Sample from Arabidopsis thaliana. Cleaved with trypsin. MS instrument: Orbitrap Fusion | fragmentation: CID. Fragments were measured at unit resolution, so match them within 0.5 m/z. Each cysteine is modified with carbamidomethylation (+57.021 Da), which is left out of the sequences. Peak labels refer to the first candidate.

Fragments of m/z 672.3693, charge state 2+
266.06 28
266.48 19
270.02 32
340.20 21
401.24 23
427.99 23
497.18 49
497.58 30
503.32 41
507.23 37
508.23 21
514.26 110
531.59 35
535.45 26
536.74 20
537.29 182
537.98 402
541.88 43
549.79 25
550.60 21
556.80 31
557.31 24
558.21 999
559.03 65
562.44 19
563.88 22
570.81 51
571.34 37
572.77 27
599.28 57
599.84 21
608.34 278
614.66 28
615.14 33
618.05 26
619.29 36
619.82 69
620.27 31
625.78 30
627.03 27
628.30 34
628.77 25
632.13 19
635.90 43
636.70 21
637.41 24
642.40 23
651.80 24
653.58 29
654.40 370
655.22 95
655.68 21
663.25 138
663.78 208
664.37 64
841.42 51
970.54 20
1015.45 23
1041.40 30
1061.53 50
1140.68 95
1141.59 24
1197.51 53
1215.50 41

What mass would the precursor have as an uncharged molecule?
Multiplying (m/z − 1.00728) by 2 gives a neutral mass of 1342.724 Da.

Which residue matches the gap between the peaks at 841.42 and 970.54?
Difference 129.12, in line with glutamate (E) (residue mass 129.04).

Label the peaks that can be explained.
y(5): 503.32
y(9): 1015.45
y(11) +AE: 1215.50
y(11)++: 608.34
b(7): 841.42
b(8) +E: 970.54
b(9) +A: 1041.40
b(10) +V: 1140.68
parent-H2O++: 663.25
b(10) M+1: 1141.59

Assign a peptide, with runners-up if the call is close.
KAELQRDEAVGK - very high

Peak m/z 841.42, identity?
The peak at m/z 841.42 is assigned to b(7), which represents the first 7 residues (KAELQRD), charge 1+.

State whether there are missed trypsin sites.
It contains 2, located after K1 and R6.